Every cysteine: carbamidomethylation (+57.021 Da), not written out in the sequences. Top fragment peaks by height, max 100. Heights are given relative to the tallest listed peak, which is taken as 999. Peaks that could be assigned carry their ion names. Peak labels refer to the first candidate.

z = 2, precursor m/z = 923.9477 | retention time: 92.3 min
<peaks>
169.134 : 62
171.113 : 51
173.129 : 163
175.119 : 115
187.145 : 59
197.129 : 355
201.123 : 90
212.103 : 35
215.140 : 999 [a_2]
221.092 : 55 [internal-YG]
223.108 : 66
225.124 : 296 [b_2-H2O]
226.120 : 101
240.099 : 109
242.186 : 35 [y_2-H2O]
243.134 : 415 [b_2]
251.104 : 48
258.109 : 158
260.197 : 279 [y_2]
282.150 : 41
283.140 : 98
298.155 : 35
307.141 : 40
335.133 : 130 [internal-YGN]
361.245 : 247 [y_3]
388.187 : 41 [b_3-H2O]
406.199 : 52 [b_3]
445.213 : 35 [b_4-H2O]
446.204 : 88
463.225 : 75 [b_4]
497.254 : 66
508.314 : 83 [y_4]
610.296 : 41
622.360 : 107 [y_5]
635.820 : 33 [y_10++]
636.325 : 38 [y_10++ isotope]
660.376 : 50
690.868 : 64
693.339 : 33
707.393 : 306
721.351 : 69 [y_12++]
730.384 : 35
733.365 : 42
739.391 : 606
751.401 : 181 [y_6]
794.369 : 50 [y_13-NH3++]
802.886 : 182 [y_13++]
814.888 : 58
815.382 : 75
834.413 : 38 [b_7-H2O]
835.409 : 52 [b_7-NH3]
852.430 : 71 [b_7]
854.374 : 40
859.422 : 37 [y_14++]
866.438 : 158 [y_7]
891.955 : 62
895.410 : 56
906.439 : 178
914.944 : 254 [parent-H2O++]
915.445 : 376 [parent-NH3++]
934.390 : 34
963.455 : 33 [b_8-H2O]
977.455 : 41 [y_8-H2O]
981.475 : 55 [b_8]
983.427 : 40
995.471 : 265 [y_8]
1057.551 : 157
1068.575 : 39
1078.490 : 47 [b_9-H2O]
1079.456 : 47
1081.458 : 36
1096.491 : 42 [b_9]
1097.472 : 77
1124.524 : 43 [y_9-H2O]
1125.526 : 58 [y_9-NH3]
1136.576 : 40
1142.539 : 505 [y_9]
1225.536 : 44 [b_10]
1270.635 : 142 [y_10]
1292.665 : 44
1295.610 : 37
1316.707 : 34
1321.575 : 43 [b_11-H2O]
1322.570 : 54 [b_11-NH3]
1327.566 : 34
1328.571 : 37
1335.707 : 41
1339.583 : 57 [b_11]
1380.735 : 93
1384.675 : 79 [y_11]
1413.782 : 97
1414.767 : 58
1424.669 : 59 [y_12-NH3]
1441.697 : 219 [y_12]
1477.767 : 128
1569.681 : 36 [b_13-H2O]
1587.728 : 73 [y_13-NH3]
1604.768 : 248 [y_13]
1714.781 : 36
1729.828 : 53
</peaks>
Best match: [+42.0106]-SIYGNKFEDENFTLK
Estimated confidence: fair
Alternative assignments: none

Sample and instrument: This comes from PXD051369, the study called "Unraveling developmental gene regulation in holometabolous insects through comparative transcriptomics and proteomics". The sample under study is from Bombyx mori. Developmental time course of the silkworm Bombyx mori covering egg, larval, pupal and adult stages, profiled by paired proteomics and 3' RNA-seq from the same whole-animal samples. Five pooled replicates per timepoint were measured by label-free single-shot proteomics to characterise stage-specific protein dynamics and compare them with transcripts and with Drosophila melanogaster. Recorded for this sample: material: whole animal; time: pupa, day 3 post-pupation; stage: pupa. The peptides result from digestion with trypsin. Fragmentation was carried out by HCD, with Orbitrap Exploris 480 as the instrument.